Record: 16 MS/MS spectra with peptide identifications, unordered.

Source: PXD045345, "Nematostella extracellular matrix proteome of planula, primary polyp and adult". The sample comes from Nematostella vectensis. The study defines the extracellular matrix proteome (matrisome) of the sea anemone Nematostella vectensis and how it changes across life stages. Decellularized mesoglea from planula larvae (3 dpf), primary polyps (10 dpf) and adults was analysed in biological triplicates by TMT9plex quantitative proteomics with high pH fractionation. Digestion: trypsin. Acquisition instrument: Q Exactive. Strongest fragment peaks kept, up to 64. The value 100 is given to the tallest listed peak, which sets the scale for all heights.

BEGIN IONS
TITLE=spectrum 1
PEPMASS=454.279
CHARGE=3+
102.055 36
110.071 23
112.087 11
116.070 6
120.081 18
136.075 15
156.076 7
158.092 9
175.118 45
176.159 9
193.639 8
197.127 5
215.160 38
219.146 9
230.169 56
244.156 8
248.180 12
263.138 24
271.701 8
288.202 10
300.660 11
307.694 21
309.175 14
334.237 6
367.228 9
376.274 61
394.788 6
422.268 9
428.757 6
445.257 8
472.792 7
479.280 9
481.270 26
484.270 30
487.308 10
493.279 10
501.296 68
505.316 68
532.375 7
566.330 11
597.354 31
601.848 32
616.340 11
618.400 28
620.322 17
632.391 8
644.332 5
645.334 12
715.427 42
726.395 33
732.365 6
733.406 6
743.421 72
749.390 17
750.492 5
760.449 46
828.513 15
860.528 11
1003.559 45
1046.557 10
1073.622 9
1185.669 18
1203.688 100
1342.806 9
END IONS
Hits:
- [TMT6plex]-RDLEIEK[TMT6plex] [almost certain]
Modifications: a TMT 6/10/11-plex tag on the N-terminus and a TMT 6/10/11-plex tag on K7; Molecular formula: C54[13C]8H107N13[15N]2O18; Stretches of unproven order: none
Fragment assignments: 376.274 (y1), 505.316 (y2), 618.400 (y3), 860.528 (y5), 193.639 (b1^2), 501.296 (b2), 307.694 (b3^2), 743.421 (b4), 428.757 (b5^2), 493.279 (b6^2), 487.308 (y2-18), 244.156 (y2-18^2), 484.270 (b2-17), 597.354 (b3-17), 726.395 (b4-17), 715.427 (a4), 102.055 (immonium E), 112.087 (immonium R-17), 230.169 (cleaved tag)

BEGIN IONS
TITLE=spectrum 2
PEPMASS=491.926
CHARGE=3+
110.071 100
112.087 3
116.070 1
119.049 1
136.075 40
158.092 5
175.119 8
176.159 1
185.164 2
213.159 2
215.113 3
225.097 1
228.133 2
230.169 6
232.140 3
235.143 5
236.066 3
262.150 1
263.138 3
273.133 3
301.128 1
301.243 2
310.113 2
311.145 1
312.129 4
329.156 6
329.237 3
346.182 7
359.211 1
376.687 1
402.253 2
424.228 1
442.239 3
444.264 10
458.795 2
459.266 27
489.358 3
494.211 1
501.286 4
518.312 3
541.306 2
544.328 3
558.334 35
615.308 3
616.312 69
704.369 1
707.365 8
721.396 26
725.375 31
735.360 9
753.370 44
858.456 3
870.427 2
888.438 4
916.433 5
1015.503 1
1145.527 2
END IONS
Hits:
- [TMT6plex]-VDGDHYVLNGR [almost certain]
Modifications: a TMT 6/10/11-plex tag on the N-terminus; Molecular formula: C61[13C]4H101N18[15N]O20; Stretches of unproven order: none
Fragment assignments: 175.119 (y1), 232.140 (y2), 346.182 (y3), 459.266 (y4), 558.334 (y5), 721.396 (y6), 858.456 (y7), 1145.527 (y10), 329.237 (b1), 444.264 (b2), 501.286 (b3), 616.312 (b4), 753.370 (b5), 916.433 (b6), 1015.503 (b7), 158.092 (y1-17), 215.113 (y2-17), 329.156 (y3-17), 442.239 (y4-17), 541.306 (y5-17), 704.369 (y6-17), 735.360 (b5-18), 301.243 (a1), 725.375 (a5), 888.438 (a6), 185.164 (VL-28 internal), 213.159 (VL internal), 228.133 (LN internal), 235.143 (YV-28 internal), 263.138 (YV internal), 273.133 (HY-28 internal), 301.128 (HY internal), 310.113 (GDH internal), 110.071 (immonium H), 112.087 (immonium R-17), 136.075 (immonium Y), 230.169 (cleaved tag)

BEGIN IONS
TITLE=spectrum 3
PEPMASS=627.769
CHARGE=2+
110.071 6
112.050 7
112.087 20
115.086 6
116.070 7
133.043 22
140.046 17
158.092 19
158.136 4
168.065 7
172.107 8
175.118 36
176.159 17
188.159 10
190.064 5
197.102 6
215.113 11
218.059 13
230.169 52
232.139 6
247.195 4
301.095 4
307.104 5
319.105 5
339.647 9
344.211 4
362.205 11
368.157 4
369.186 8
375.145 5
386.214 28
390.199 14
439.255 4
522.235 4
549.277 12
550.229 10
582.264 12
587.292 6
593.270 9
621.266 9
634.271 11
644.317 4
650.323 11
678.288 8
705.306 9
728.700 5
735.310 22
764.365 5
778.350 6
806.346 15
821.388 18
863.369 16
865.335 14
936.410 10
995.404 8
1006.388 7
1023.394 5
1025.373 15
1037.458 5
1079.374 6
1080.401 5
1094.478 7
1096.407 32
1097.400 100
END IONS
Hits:
- [TMT6plex]-C[Carbamidomethyl]C[Carbamidomethyl]AGGAGC[Carbamidomethyl]GR [almost certain]
Modifications: a TMT 6/10/11-plex tag on the N-terminus, carbamidomethylation on C1, carbamidomethylation on C2 and carbamidomethylation on C8; Molecular formula: C43[13C]4H80N17[15N]O16S3; Stretches of unproven order: none
Fragment assignments: 175.118 (y1), 232.139 (y2), 634.271 (y7), 705.306 (y8), 865.335 (y9), 390.199 (b1), 550.229 (b2), 621.266 (b3), 678.288 (b4), 735.310 (b5), 806.346 (b6), 863.369 (b7), 1023.394 (b8), 158.092 (y1-17), 215.113 (y2-17), 375.145 (y3-17), 362.205 (a1), 522.235 (a2), 593.270 (a3), 778.350 (a6), 995.404 (a8), 112.087 (immonium R-17), 133.043 (immonium C(cam)), 230.169 (cleaved tag)

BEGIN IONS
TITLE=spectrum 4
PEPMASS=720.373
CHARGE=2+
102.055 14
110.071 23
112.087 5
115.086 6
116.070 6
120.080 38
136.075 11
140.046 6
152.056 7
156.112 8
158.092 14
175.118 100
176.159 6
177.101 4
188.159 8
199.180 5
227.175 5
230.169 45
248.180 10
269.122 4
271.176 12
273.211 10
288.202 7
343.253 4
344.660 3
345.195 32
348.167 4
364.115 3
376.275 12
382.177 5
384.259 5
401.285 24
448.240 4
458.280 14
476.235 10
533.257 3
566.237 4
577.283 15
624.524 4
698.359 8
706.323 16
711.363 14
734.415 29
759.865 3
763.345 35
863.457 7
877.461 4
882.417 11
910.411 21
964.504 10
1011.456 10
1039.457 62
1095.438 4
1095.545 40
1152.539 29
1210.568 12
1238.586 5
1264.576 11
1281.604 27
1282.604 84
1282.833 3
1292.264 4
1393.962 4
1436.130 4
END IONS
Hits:
- [TMT6plex]-DMTEGFELIR [almost certain]
Modifications: a TMT 6/10/11-plex tag on the N-terminus; Molecular formula: C60[13C]4H103N14[15N]O20S; Stretches of unproven order: none
Fragment assignments: 175.118 (y1), 288.202 (y2), 401.285 (y3), 734.415 (y6), 863.457 (y7), 964.504 (y8), 1095.545 (y9), 345.195 (b1), 476.235 (b2), 577.283 (b3), 706.323 (b4), 763.345 (b5), 910.411 (b6), 1039.457 (b7), 1152.539 (b8), 158.092 (y1-17), 271.176 (y2-17), 384.259 (y3-17), 448.240 (a2), 882.417 (a6), 1011.456 (a7), 711.363 (parent-18^2), 199.180 (LI-28 internal), 227.175 (LI internal), 102.055 (immonium E), 112.087 (immonium R-17), 120.080 (immonium F), 230.169 (cleaved tag)

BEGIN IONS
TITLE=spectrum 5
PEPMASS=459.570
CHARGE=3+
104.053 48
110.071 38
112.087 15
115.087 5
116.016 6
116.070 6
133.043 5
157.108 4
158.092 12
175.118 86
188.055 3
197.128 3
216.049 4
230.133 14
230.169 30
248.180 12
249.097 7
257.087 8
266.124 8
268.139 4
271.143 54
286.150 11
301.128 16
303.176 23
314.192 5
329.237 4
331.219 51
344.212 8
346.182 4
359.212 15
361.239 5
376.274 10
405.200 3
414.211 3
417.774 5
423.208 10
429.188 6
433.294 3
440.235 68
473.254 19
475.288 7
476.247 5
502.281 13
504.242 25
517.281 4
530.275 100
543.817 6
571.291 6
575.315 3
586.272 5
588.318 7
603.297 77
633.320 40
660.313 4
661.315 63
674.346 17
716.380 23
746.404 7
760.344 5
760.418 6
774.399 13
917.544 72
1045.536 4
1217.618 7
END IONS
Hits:
- [TMT6plex]-ENGMIYHQR [almost certain]
Modifications: a TMT 6/10/11-plex tag on the N-terminus; Molecular formula: C56[13C]4H94N17[15N]O17S; Stretches of unproven order: none
Fragment assignments: 175.118 (y1), 303.176 (y2), 440.235 (y3), 603.297 (y4), 716.380 (y5), 359.212 (b1), 473.254 (b2), 530.275 (b3), 661.315 (b4), 774.399 (b5), 157.108 (y1-18), 158.092 (y1-17), 286.150 (y2-17), 423.208 (y3-17), 586.272 (y4-17), 331.219 (a1), 502.281 (a3), 633.320 (a4), 746.404 (a5), 266.124 (HQ internal), 301.128 (YH internal), 414.211 (IYH internal), 429.188 (YHQ internal), 104.053 (immonium M), 110.071 (immonium H), 112.087 (immonium R-17), 230.169 (cleaved tag)

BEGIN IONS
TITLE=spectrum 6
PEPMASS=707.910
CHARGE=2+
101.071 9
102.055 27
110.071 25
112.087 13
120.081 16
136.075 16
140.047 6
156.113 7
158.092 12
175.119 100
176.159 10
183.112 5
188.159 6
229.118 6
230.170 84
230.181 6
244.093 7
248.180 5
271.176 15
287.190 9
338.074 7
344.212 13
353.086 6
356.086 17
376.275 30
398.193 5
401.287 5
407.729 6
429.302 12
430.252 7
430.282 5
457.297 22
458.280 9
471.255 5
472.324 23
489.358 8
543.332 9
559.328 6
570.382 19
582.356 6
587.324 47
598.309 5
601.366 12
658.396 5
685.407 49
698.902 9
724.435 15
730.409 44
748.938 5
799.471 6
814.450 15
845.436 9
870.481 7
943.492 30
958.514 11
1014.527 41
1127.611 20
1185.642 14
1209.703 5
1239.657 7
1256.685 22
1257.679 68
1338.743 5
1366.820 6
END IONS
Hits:
- [TMT6plex]-GGIIDEEALLR [almost certain]
Modifications: a TMT 6/10/11-plex tag on the N-terminus; Molecular formula: C59[13C]4H108N15[15N]O20; Stretches of unproven order: none
Fragment assignments: 175.119 (y1), 401.287 (y3), 472.324 (y4), 601.366 (y5), 730.409 (y6), 845.436 (y7), 958.514 (y8), 287.190 (b1), 344.212 (b2), 457.297 (b3), 570.382 (b4), 685.407 (b5), 814.450 (b6), 943.492 (b7), 1014.527 (b8), 1127.611 (b9), 158.092 (y1-17), 271.176 (y2-17), 429.302 (a3), 698.902 (parent-18^2), 229.118 (ID internal), 102.055 (immonium E), 112.087 (immonium R-17), 230.170 (cleaved tag)

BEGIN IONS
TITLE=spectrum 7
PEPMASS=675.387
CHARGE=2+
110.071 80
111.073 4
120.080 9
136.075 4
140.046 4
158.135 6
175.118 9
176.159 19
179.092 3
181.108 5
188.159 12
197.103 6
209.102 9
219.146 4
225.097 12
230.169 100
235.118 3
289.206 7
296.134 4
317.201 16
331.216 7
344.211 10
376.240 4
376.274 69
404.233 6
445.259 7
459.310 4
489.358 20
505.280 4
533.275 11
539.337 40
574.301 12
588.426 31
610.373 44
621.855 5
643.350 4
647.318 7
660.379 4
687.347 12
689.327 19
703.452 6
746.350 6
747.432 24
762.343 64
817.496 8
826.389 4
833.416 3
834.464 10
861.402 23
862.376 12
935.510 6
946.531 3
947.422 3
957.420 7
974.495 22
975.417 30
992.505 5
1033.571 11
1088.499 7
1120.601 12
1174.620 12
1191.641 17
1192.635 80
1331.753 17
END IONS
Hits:
- [TMT6plex]-SSENDVIK[TMT6plex] [almost certain]
Modifications: a TMT 6/10/11-plex tag on the N-terminus and a TMT 6/10/11-plex tag on K8; Molecular formula: C52[13C]8H102N12[15N]2O20; Stretches of unproven order: none
Fragment assignments: 376.274 (y1), 489.358 (y2), 588.426 (y3), 703.452 (y4), 817.496 (y5), 946.531 (y6), 1033.571 (y7), 317.201 (b1), 404.233 (b2), 533.275 (b3), 647.318 (b4), 762.343 (b5), 974.495 (b7), 289.206 (a1), 376.240 (a2), 505.280 (a3), 230.169 (cleaved tag)

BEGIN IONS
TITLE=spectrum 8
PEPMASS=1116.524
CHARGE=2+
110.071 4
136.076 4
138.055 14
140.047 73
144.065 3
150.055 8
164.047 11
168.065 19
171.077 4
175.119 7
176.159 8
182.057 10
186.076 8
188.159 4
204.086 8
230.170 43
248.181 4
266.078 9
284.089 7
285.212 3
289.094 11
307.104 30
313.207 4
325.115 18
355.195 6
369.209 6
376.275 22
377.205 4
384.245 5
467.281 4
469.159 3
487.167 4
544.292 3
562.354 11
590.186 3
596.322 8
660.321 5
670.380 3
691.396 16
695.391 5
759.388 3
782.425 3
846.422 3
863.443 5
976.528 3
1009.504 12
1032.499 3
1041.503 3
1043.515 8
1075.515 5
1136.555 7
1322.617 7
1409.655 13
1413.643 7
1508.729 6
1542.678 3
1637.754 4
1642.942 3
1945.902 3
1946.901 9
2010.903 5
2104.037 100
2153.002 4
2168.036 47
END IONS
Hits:
- [TMT6plex]-M[Oxidation]AM[Oxidation]EVSGEC[Carbamidomethyl]LGDEWK[TMT6plex] [highly likely]
Modifications: a TMT 6/10/11-plex tag on the N-terminus, oxidation on M1, oxidation on M3, carbamidomethylation on C9 and a TMT 6/10/11-plex tag on K15; Molecular formula: C88[13C]8H152N20[15N]2O32S3; Stretches of unproven order: A2-M3, G7-E8, G11-D12
Fragment assignments: 376.275 (y1), 562.354 (y2), 691.396 (y3), 863.443 (y5), 976.528 (y6), 1136.555 (y7), 1322.617 (y9), 1409.655 (y10), 1508.729 (y11), 1637.754 (y12), 377.205 (b1), 846.422 (y5-17), 384.245 (b2-64), 660.321 (b4-64), 759.388 (b5-64), 230.170 (cleaved tag)

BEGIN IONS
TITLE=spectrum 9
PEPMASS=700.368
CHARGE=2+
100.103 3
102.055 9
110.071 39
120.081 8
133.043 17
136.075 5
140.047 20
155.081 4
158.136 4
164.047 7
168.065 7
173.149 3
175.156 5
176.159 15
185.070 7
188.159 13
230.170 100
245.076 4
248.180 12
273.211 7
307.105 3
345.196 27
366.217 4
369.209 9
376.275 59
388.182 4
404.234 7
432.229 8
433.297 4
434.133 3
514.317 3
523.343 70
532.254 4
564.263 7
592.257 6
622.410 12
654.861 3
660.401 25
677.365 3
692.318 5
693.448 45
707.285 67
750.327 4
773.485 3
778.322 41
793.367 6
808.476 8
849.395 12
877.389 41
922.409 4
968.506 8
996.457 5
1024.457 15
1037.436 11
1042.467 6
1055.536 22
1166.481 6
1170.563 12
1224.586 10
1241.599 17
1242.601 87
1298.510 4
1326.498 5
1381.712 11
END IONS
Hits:
- [TMT6plex]-DSC[Carbamidomethyl]DAVFK[TMT6plex] [almost certain]
Modifications: a TMT 6/10/11-plex tag on the N-terminus, carbamidomethylation on C3 and a TMT 6/10/11-plex tag on K8; Molecular formula: C55[13C]8H100N12[15N]2O19S; Stretches of unproven order: none
Fragment assignments: 376.275 (y1), 523.343 (y2), 622.410 (y3), 693.448 (y4), 808.476 (y5), 968.506 (y6), 1055.536 (y7), 345.196 (b1), 432.229 (b2), 592.257 (b3), 707.285 (b4), 778.322 (b5), 877.389 (b6), 1024.457 (b7), 404.234 (a2), 564.263 (a3), 750.327 (a5), 849.395 (a6), 996.457 (a7), 434.133 (SC[Carbamidomethyl]DA internal), 120.081 (immonium F), 133.043 (immonium C(cam)), 230.170 (cleaved tag)

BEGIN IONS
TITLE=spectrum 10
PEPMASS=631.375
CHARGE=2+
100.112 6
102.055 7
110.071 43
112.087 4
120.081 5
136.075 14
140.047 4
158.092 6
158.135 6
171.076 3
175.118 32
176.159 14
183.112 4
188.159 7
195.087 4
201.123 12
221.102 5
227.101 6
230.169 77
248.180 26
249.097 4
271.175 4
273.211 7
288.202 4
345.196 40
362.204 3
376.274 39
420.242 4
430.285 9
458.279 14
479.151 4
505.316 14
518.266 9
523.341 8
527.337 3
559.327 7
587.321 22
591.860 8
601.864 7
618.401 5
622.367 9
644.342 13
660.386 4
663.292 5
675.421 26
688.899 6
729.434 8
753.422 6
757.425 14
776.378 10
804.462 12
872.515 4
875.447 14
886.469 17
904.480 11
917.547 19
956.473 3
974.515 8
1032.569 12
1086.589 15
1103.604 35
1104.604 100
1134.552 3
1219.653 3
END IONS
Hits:
- [TMT6plex]-DLEGLEK[TMT6plex] [almost certain]
Modifications: a TMT 6/10/11-plex tag on the N-terminus and a TMT 6/10/11-plex tag on K7; Molecular formula: C50[13C]8H98N10[15N]2O18; Stretches of unproven order: none
Fragment assignments: 376.274 (y1), 505.316 (y2), 618.401 (y3), 675.421 (y4), 804.462 (y5), 917.547 (y6), 345.196 (b1), 458.279 (b2), 587.321 (b3), 644.342 (b4), 757.425 (b5), 886.469 (b6), 430.285 (a2), 559.327 (a3), 729.434 (a5), 622.367 (parent-18^2), 102.055 (immonium E), 230.169 (cleaved tag)

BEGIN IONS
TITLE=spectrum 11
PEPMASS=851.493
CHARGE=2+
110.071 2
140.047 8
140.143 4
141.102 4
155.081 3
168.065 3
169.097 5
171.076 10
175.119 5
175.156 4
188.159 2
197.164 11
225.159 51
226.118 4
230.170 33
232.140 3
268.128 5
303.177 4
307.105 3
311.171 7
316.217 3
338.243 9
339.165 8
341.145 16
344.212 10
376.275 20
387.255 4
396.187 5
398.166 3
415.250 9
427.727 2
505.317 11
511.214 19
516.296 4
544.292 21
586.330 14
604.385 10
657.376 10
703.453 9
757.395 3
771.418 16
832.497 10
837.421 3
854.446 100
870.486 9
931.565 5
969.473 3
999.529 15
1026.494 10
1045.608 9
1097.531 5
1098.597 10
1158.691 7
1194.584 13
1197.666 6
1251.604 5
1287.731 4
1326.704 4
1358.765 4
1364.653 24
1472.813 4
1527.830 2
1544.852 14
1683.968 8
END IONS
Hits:
- [TMT6plex]-NAELNVEVVEK[TMT6plex] [almost certain]
Modifications: a TMT 6/10/11-plex tag on the N-terminus and a TMT 6/10/11-plex tag on K11; Molecular formula: C69[13C]8H130N16[15N]2O24; Stretches of unproven order: none
Fragment assignments: 376.275 (y1), 505.317 (y2), 604.385 (y3), 703.453 (y4), 832.497 (y5), 931.565 (y6), 1045.608 (y7), 1158.691 (y8), 1287.731 (y9), 1358.765 (y10), 344.212 (b1), 415.250 (b2), 544.292 (b3), 657.376 (b4), 771.418 (b5), 870.486 (b6), 999.529 (b7), 1098.597 (b8), 1197.666 (b9), 1326.704 (b10), 316.217 (a1), 387.255 (a2), 516.296 (a3), 230.170 (cleaved tag)

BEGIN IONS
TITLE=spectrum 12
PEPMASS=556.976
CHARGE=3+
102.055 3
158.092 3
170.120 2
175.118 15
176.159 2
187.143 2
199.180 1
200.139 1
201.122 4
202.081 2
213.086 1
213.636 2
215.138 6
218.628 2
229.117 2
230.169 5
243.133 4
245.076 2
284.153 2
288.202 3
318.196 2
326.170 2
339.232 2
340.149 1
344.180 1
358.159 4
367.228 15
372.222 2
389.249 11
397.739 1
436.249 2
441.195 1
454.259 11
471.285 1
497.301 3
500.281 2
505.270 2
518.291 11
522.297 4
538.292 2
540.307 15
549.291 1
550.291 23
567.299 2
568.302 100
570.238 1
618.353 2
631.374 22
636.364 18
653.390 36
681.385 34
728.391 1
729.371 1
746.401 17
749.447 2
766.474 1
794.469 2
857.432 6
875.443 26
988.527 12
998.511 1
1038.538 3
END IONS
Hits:
- [TMT6plex]-HSNILEDLETLR [almost certain]
Modifications: a TMT 6/10/11-plex tag on the N-terminus; Molecular formula: C69[13C]4H122N19[15N]O24; Stretches of unproven order: none
Fragment assignments: 175.118 (y1), 288.202 (y2), 389.249 (y3), 518.291 (y4), 631.374 (y5), 746.401 (y6), 875.443 (y7), 988.527 (y8), 367.228 (b1), 454.259 (b2), 568.302 (b3), 681.385 (b4), 794.469 (b5), 397.739 (b5^2), 1038.538 (b7), 158.092 (y1-17), 372.222 (y3-17), 500.281 (y4-18), 728.391 (y6-18), 729.371 (y6-17), 857.432 (y7-18), 436.249 (b2-18), 218.628 (b2-18^2), 550.291 (b3-18), 339.232 (a1), 540.307 (a3), 653.390 (a4), 766.474 (a5), 187.143 (TL-28 internal), 201.122 (DL-28 internal), 202.081 (SN internal), 215.138 (TL internal), 229.117 (DL internal), 243.133 (LE internal), 245.076 (ED internal), 326.170 (LET-18 internal), 340.149 (LED-18 internal), 344.180 (LET internal), 358.159 (LED internal), 102.055 (immonium E), 230.169 (cleaved tag)

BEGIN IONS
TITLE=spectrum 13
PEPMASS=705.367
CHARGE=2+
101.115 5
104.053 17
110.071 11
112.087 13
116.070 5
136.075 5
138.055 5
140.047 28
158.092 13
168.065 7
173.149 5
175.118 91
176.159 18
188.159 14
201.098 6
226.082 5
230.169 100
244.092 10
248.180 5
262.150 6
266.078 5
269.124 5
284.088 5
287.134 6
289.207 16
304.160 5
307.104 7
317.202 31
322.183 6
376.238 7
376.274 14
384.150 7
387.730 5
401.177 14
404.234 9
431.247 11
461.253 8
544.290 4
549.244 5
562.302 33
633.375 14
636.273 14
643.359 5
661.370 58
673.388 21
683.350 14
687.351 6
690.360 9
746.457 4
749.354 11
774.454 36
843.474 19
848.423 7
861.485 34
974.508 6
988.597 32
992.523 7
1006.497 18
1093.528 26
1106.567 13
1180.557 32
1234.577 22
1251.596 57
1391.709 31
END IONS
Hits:
- [TMT6plex]-SSGTVLSMNER [almost certain]
Modifications: a TMT 6/10/11-plex tag on the N-terminus; Molecular formula: C54[13C]4H101N16[15N]O21S; Stretches of unproven order: none
Fragment assignments: 175.118 (y1), 304.160 (y2), 549.244 (y4), 636.273 (y5), 749.354 (y6), 848.423 (y7), 1006.497 (y9), 1093.528 (y10), 317.202 (b1), 404.234 (b2), 461.253 (b3), 562.302 (b4), 661.370 (b5), 774.454 (b6), 861.485 (b7), 992.523 (b8), 1106.567 (b9), 158.092 (y1-17), 287.134 (y2-17), 401.177 (y3-17), 544.290 (b4-18), 643.359 (b5-18), 843.474 (b7-18), 974.508 (b8-18), 289.207 (a1), 376.238 (a2), 633.375 (a5), 746.457 (a6), 226.082 (NE-18 internal), 244.092 (NE internal), 104.053 (immonium M), 112.087 (immonium R-17), 230.169 (cleaved tag)

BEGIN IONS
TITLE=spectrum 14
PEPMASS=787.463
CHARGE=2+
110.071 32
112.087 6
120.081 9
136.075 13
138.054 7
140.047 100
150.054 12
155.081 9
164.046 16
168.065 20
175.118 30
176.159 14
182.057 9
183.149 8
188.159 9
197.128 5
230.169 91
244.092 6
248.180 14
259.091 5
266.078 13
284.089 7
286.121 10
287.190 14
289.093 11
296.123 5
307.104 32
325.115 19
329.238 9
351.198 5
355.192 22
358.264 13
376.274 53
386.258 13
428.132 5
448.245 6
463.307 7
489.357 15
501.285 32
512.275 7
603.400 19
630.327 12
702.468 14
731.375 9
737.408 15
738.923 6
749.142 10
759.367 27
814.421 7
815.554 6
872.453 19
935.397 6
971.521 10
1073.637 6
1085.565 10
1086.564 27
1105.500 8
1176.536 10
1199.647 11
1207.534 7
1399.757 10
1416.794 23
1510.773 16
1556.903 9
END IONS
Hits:
- [TMT6plex]-GVDEEIVNIK[TMT6plex] [almost certain]
Modifications: a TMT 6/10/11-plex tag on the N-terminus and a TMT 6/10/11-plex tag on K10; Molecular formula: C64[13C]8H122N14[15N]2O22; Stretches of unproven order: none
Fragment assignments: 376.274 (y1), 489.357 (y2), 603.400 (y3), 702.468 (y4), 815.554 (y5), 1073.637 (y7), 287.190 (b1), 386.258 (b2), 501.285 (b3), 630.327 (b4), 759.367 (b5), 872.453 (b6), 971.521 (b7), 1085.565 (b8), 358.264 (a2), 731.375 (a5), 230.169 (cleaved tag)

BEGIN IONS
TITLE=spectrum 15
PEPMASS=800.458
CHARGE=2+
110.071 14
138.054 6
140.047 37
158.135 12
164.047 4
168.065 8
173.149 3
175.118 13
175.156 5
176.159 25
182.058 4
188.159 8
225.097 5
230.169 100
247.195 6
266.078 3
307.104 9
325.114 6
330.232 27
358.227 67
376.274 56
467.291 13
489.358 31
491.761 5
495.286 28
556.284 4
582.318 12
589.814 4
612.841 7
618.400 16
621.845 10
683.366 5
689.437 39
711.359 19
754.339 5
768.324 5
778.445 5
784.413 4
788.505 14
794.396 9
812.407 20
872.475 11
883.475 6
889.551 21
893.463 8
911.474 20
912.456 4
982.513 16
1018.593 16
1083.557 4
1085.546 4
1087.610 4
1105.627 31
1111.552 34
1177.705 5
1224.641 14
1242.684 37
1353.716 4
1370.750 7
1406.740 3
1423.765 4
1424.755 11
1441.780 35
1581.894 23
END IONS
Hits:
- [TMT6plex]-QHSETVAEIK[TMT6plex] [almost certain]
Modifications: a TMT 6/10/11-plex tag on the N-terminus and a TMT 6/10/11-plex tag on K10; Molecular formula: C64[13C]8H120N16[15N]2O22; Stretches of unproven order: none
Fragment assignments: 376.274 (y1), 489.358 (y2), 618.400 (y3), 689.437 (y4), 788.505 (y5), 889.551 (y6), 1018.593 (y7), 1105.627 (y8), 1242.684 (y9), 621.845 (y9^2), 358.227 (b1), 495.286 (b2), 582.318 (b3), 711.359 (b4), 812.407 (b5), 911.474 (b6), 982.513 (b7), 491.761 (b7^2), 1111.552 (b8), 556.284 (b8^2), 1224.641 (b9), 1087.610 (y8-18), 612.841 (y9-18^2), 794.396 (b5-18), 893.463 (b6-18), 330.232 (a1), 467.291 (a2), 683.366 (a4), 784.413 (a5), 883.475 (a6), 1083.557 (a8), 225.097 (HS internal), 110.071 (immonium H), 230.169 (cleaved tag)

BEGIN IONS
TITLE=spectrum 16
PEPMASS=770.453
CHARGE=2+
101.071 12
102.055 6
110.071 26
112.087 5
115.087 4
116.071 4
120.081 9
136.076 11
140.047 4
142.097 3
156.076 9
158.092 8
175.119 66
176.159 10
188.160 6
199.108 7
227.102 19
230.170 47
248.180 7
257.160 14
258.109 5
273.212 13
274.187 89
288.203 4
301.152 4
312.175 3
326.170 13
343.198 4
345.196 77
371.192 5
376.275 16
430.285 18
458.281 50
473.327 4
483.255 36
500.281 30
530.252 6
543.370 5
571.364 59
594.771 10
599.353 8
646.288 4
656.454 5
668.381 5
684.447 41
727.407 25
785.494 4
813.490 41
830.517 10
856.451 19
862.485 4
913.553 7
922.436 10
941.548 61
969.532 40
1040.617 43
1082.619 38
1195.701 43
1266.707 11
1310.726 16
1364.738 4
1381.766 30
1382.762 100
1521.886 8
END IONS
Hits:
- [TMT6plex]-DIILEQVPEVR [almost certain]
Modifications: a TMT 6/10/11-plex tag on the N-terminus; Molecular formula: C66[13C]4H119N16[15N]O21; Stretches of unproven order: P8-E9
Fragment assignments: 175.119 (y1), 274.187 (y2), 500.281 (y4), 599.353 (y5), 727.407 (y6), 856.451 (y7), 969.532 (y8), 1082.619 (y9), 1195.701 (y10), 345.196 (b1), 458.281 (b2), 571.364 (b3), 684.447 (b4), 813.490 (b5), 941.548 (b6), 1040.617 (b7), 1266.707 (b9), 158.092 (y1-17), 257.160 (y2-17), 483.255 (y4-17), 430.285 (a2), 543.370 (a3), 656.454 (a4), 785.494 (a5), 913.553 (a6), 199.108 (PE-28 internal), 227.102 (PE internal), 258.109 (EQ internal), 326.170 (VPE internal), 371.192 (LEQ internal), 101.071 (immonium Q), 102.055 (immonium E), 112.087 (immonium R-17), 230.170 (cleaved tag)